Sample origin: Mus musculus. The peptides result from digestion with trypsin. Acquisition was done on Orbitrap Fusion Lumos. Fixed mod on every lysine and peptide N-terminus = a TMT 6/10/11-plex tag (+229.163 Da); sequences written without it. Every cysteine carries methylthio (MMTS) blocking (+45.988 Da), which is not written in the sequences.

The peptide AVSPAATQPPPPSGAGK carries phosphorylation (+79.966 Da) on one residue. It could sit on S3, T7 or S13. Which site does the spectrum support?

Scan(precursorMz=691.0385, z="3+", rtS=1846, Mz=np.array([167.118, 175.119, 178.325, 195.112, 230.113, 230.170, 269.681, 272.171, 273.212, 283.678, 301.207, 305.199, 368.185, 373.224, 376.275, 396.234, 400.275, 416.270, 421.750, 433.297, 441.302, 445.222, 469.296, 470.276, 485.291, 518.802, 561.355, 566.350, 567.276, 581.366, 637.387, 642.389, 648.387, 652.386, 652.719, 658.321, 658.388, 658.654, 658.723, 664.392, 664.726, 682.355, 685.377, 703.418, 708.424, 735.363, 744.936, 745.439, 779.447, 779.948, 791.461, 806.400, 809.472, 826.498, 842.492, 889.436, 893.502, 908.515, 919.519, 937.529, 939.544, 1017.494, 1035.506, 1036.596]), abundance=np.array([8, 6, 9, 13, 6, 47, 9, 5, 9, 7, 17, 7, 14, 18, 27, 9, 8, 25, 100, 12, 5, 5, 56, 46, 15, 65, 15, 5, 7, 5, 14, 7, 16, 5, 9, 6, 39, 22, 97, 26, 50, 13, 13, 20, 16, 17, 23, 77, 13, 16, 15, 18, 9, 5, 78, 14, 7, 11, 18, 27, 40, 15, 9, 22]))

A modification at S3 accounts for b3 at 567.276 and b6 at 806.400, whereas one at T7 does not. Agreement with y7++ at 421.750, y6 at 745.439 and y7 at 842.492 is found for S3 but not for S13. The position is S3, as in AVS(+79.97)PAATQPPPPSGAGK.

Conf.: confident
Identified fragments: 167.12: PP-CO internal; 195.11: PP internal; 230.11: TQ internal; 230.17: tag ion; 273.21: a1; 301.21: b1; 373.22: y6++; 376.28: y1; 400.28: b2; 416.27: y2-NH3; 421.75: y7++; 433.30: y2; 469.30: b3-H3PO4; 470.28: y8++; 518.80: y9++; 561.36: y4; 566.35: b4-H3PO4; 567.28: b3; 637.39: b5-H3PO4; 648.39: y5; 708.42: b6-H3PO4; 735.36: b5; 745.44: y6; 806.40: b6; 809.47: b7-H3PO4; 842.49: y7; 889.44: b7-H2O; 937.53: b8-H3PO4; 939.54: y8; 1017.49: b8-H2O; 1035.51: b8; 1036.60: y9